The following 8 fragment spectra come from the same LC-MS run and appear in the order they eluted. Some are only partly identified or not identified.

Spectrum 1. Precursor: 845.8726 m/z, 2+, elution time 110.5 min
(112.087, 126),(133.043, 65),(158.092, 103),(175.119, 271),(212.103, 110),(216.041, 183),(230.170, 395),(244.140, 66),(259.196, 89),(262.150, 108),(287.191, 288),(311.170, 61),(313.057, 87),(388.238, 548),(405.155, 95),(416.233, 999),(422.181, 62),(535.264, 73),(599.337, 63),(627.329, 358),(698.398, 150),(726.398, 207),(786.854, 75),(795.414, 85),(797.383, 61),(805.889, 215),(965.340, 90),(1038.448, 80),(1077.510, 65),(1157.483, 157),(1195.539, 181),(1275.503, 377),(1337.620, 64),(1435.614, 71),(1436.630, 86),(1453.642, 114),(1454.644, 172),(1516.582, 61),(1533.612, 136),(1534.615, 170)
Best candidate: [TMT6plex]-GEPRGS[Phospho]TGLANS[Phospho]R [50%]; or [TMT6plex]-GEPRGST[Phospho]GLANS[Phospho]R [20%]; or [TMT6plex]-GEPRGS[Phospho]T[Phospho]GLANSR [20%]
Same sequence; the site is what is uncertain.
Protein's organism: Mus musculus; Precursor neutral mass: 1689.731 Da
Marked peaks (best match):
imm(R-17): 112.09
y1-17: 158.09
y1: 175.12
whole tag: 230.17
y2-98: 244.14
a1: 259.20
b1: 287.19
a2: 388.24
b2: 416.23
y6-98: 599.34
b5: 726.40
b6-98: 795.41
y8: 965.34
y11: 1275.50

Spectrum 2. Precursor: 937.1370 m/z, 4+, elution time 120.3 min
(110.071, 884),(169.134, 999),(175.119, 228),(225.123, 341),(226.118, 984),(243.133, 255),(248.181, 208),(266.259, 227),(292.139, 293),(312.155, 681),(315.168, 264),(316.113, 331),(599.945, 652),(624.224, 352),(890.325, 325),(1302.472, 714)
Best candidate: [Acetyl]-TVATGDPVDEAAALPGHPQDTY[Phospho]DPEADHEC[Carbamidomethyl]C[Carbamidomethyl]ER [50%]
Precursor neutral mass: 3744.519 Da
Marked peaks:
imm(H): 110.07
y1: 175.12
b2-18: 225.12
internal PQ: 226.12
b2: 243.13
internal PGH: 292.14
internal DPV: 312.16
internal DEA: 316.11
y4: 624.22
y6: 890.33
y10: 1302.47

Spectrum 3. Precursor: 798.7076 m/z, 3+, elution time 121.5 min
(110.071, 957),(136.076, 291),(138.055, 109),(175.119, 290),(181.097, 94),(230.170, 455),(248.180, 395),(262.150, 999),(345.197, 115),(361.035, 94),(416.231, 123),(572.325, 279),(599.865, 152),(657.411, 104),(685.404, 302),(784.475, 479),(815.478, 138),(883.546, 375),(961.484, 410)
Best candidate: [TMT6plex]-DLNIVVHVQHY[Phospho]ENM[Oxidation]DSR [90%]
Protein's organism: Mus musculus; Precursor neutral mass: 2393.101 Da; Order taken from the database: L2-N3, H7-D15
Marked peaks:
imm(H): 110.07
imm(Y): 136.08
y1: 175.12
whole tag: 230.17
y2: 262.15
b1: 345.20
b3: 572.33
a4: 657.41
b4: 685.40
b5: 784.48
b6: 883.55

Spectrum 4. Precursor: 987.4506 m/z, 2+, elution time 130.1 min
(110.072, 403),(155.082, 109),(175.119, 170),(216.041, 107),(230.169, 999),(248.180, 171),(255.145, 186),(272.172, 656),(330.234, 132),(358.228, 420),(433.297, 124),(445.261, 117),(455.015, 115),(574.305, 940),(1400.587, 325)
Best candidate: [TMT6plex]-QSEPGSEGDY[Phospho]MVLPR [85%]; or [TMT6plex]-QSEPGS[Phospho]EGDYMVLPR [5%]
Same sequence; the site is what is uncertain.
Protein's organism: Mus musculus; Precursor neutral mass: 1972.887 Da; Order taken from the database: P4-L13
Marked peaks (best match):
internal PG: 155.08
y1: 175.12
imm(Y(ph)): 216.04
whole tag: 230.17
y2-17: 255.15
y2: 272.17
a1: 330.23
b1: 358.23
b2: 445.26
b3: 574.31
y12: 1400.59

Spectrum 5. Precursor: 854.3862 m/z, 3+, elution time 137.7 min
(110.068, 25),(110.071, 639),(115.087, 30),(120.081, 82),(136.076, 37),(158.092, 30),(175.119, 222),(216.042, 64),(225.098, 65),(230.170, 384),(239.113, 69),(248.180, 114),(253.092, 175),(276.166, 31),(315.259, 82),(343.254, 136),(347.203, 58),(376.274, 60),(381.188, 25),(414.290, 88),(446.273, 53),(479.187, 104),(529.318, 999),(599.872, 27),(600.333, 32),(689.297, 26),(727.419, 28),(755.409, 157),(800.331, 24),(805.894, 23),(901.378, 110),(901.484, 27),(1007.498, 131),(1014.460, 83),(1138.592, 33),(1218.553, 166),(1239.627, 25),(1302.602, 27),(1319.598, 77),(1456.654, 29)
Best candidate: [TMT6plex]-IADPEHDHTGFLT[Phospho]EY[Phospho]VATR [99%]
Protein's organism: Mus musculus; Precursor neutral mass: 2560.137 Da; Order taken from the database: P4-E5, H6-D7, H8-E14
Marked peaks:
imm(H): 110.07
imm(F): 120.08
imm(Y): 136.08
y1-17: 158.09
y1: 175.12
imm(Y(ph)): 216.04
internal HD-28: 225.10
whole tag: 230.17
internal HT: 239.11
internal HD: 253.09
y2: 276.17
a1: 315.26
b1: 343.25
y3: 347.20
b2: 414.29
y4: 446.27
internal DPEH: 479.19
b3: 529.32
y5: 689.30
a5: 727.42
b5: 755.41
y6-18: 800.33
y7-98: 901.38
b7: 1007.50
y8-98: 1014.46
y10-98: 1218.55
y11-98: 1319.60
y12-98: 1456.65

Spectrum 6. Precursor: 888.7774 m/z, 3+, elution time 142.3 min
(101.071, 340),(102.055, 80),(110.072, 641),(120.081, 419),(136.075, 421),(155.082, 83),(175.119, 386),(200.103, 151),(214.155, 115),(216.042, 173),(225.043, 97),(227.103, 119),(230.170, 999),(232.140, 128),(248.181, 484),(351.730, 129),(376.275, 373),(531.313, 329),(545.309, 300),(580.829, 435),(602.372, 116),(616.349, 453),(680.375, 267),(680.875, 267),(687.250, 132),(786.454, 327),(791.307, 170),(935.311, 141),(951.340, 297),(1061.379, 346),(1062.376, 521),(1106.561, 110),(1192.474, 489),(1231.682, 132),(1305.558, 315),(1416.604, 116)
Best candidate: [TMT6plex]-K[TMT6plex]DC[Carbamidomethyl]NLAAQLLQC[Carbamidomethyl]SQTY[Phospho]GR [99%]
Protein's organism: Mus musculus; Precursor neutral mass: 2663.310 Da; Order taken from the database: K1-D2, C3-L5, L10-Q11, S13-Y16
Marked peaks:
imm(Q): 101.07
imm(Y): 136.08
y1: 175.12
internal AQ: 200.10
imm(Y(ph)): 216.04
whole tag: 230.17
y2: 232.14
b2^2: 351.73
b5^2: 545.31
b6^2: 580.83
b7^2: 616.35
b8^2: 680.38
b8^2 isotope: 680.88
y5-17: 687.25
y6: 791.31
y7: 951.34
y8-18: 1061.38
y8-17: 1062.38
y9: 1192.47
b7: 1231.68
y10: 1305.56
y11-17: 1416.60

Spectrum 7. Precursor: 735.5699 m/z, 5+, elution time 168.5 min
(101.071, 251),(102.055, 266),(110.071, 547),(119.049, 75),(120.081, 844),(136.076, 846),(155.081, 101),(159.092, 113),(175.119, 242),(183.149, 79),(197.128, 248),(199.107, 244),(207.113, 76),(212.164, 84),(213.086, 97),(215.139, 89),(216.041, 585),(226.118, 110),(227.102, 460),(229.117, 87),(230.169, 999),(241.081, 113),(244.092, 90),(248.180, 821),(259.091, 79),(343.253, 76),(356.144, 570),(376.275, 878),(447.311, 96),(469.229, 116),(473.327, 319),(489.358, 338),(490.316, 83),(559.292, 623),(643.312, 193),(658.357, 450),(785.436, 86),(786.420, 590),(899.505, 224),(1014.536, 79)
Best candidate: [TMT6plex]-DVDVQIDQEAYLPEEIAGGVEIY[Phospho]NGDRK[TMT6plex] [40%]; or [TMT6plex]-DVDVQIDQEAY[Phospho]LPEEIAGGVEIYNGDRK[TMT6plex] [15%]
Same sequence; the site is what is uncertain.
Precursor neutral mass: 3672.813 Da
Marked peaks (best match):
imm(Q): 101.07
imm(E): 102.06
imm(Y): 136.08
imm(Y(ph)): 216.04
whole tag: 230.17
internal PEE: 356.14
y1: 376.28
internal LPEE: 469.23
b3: 559.29
y8-18^2: 643.31
b4: 658.36
b5: 786.42
b6: 899.51
b7: 1014.54

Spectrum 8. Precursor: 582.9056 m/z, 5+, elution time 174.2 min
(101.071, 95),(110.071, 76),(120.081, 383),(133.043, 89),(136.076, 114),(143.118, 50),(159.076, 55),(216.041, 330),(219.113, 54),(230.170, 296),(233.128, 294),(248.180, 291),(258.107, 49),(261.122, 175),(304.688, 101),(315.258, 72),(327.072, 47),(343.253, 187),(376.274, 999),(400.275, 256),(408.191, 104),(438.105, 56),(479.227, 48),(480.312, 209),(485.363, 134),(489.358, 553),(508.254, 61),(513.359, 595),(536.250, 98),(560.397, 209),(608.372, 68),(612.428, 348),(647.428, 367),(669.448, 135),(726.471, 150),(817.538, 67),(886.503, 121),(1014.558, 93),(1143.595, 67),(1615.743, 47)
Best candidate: [TMT6plex]-IGIVGGC[Carbamidomethyl]QEY[Phospho]TGAPYFAGISALK[TMT6plex] [60%]; or [TMT6plex]-IGIVGGC[Carbamidomethyl]QEYTGAPY[Phospho]FAGISALK[TMT6plex] [25%]; or [TMT6plex]-IGIVGGC[Carbamidomethyl]QEYT[Phospho]GAPYFAGISALK[TMT6plex] [15%]
Same sequence; the site is what is uncertain.
Protein's organism: Mus musculus; Precursor neutral mass: 2909.492 Da
Marked peaks (best match):
imm(Q): 101.07
imm(F): 120.08
imm(C(cam)): 133.04
imm(Y): 136.08
internal TG: 159.08
imm(Y(ph)): 216.04
internal FA: 219.11
whole tag: 230.17
internal PY-28: 233.13
internal QE: 258.11
internal PY: 261.12
a1: 315.26
b1: 343.25
y1: 376.27
b2: 400.28
internal PYF: 408.19
internal APYF: 479.23
a3: 485.36
y2: 489.36
b3: 513.36
internal PYFAG: 536.25
y3: 560.40
b4: 612.43
y4: 647.43
b5: 669.45
b6: 726.47
y6: 817.54
b7: 886.50
b8: 1014.56
b9: 1143.60
b13: 1615.74

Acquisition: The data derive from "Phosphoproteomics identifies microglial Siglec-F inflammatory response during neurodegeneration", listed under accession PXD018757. The sample derives from Mus musculus. Enzyme used for proteolysis: trypsin. Tandem mass spectra were obtained by HCD.